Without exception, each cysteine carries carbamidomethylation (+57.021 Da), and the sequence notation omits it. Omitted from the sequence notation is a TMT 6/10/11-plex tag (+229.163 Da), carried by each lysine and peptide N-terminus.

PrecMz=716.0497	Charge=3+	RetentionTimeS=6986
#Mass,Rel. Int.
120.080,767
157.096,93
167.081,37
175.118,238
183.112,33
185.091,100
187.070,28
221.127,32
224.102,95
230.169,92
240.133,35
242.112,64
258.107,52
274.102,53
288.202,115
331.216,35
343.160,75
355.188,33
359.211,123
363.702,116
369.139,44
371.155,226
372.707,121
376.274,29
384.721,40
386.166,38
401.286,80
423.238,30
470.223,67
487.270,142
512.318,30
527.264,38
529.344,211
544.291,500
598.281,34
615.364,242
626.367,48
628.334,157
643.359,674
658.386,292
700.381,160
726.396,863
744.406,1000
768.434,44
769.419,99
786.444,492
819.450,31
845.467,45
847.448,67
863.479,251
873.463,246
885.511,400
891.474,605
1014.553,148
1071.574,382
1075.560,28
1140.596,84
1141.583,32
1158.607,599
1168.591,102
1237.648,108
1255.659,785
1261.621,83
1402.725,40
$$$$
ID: EQGVTFPSGEVQEQLIR
Confidence: 0.99
Other candidates: none
Modifications: only the fixed ones
Molecular formula: C91[13C]4H153N24[15N]O31
Theoretical neutral mass: 2145.1269 Da
Error: +0.2 ppm
Share of listed intensity explained: 92%
Bonds covered: 16 of 16
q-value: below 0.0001
From protein: Fatty acid synthase (FASN, A0ABI7YDG3)
Location: 411-427
Precursor neutral mass: 2145.127 Da
Residues the ladder does not order: none
Marked peaks: [(120.080, "Imm-F"), (157.096, "internal GV"), (167.081, "internal PS-H2O"), (175.118, "y(1)"), (185.091, "internal PS"), (187.070, "internal GE"), (224.102, "internal PSG-H2O"), (230.169, "tag ion"), (242.112, "internal PSG"), (258.107, "internal QE"), (274.102, "internal SGE"), (288.202, "y(2)"), (331.216, "a(1)"), (359.211, "b(1)"), (371.155, "internal PSGE"), (384.721, "y(6)-H2O++"), (386.166, "internal QEQ"), (401.286, "y(3)"), (470.223, "internal PSGEV"), (487.270, "b(2)"), (512.318, "y(4)-NH3"), (527.264, "b(3)-NH3"), (529.344, "y(4)"), (544.291, "b(3)"), (598.281, "internal PSGEVQ"), (615.364, "a(4)"), (628.334, "y(11)++"), (643.359, "b(4)"), (658.386, "y(5)"), (726.396, "b(5)-H2O"), (744.406, "b(5)"), (768.434, "y(6)-H2O"), (769.419, "y(6)-NH3"), (786.444, "y(6)"), (863.479, "a(6)"), (873.463, "b(6)-H2O"), (885.511, "y(7)"), (891.474, "b(6)"), (1014.553, "y(8)"), (1071.574, "y(9)"), (1075.560, "b(8)"), (1140.596, "y(10)-H2O"), (1141.583, "y(10)-NH3"), (1158.607, "y(10)"), (1237.648, "y(11)-H2O"), (1255.659, "y(11)"), (1261.621, "b(10)"), (1402.725, "y(12)")]

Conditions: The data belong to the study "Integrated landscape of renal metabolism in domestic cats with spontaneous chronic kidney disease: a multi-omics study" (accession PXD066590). The biological material was derived from Felis catus. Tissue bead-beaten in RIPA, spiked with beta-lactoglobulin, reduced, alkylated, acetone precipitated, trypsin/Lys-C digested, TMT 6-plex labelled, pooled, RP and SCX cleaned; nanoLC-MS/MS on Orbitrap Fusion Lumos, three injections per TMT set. Sample conditions: material: kidney cortex. Proteolytic enzyme: trypsin. Instrument | Orbitrap Fusion Lumos.